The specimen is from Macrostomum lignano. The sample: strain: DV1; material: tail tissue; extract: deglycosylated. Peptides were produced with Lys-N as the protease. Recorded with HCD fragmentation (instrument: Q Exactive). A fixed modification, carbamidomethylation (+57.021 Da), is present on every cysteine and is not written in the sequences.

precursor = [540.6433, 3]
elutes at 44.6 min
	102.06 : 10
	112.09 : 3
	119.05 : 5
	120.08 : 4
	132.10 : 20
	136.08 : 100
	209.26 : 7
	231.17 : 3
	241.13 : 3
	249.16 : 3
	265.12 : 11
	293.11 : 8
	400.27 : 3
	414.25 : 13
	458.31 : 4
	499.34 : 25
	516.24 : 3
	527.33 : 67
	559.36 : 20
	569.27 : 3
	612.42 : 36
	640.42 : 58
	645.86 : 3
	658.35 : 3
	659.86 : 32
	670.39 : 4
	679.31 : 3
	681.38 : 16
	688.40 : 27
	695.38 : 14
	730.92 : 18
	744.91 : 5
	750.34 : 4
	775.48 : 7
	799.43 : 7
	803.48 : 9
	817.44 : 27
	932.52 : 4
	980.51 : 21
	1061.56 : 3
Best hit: RISGLIYEETRAVL
Probability correct: 0.99
Not ruled out: none
Elemental formula: C72H122N20O22
Calculated monoisotopic mass: 1618.9043 Da
Specificity: one end was not made by the enzyme
Stretches of unproven order: R1-G4
Explained peaks: [(102.06, "imm E"), (112.09, "imm R-NH3"), (132.10, "y1"), (136.08, "imm Y"), (231.17, "y2"), (265.12, "internal YE-CO"), (293.11, "internal YE"), (414.25, "b4"), (458.31, "y4"), (499.34, "a5"), (516.24, "internal EETR"), (527.33, "b5"), (559.36, "y5"), (612.42, "a6"), (640.42, "b6"), (659.86, "b11^2"), (670.39, "y6-H2O"), (688.40, "y6"), (695.38, "b12^2"), (744.91, "b13^2"), (775.48, "a7"), (799.43, "y7-H2O"), (803.48, "b7"), (817.44, "y7"), (932.52, "b8"), (980.51, "y8"), (1061.56, "b9")]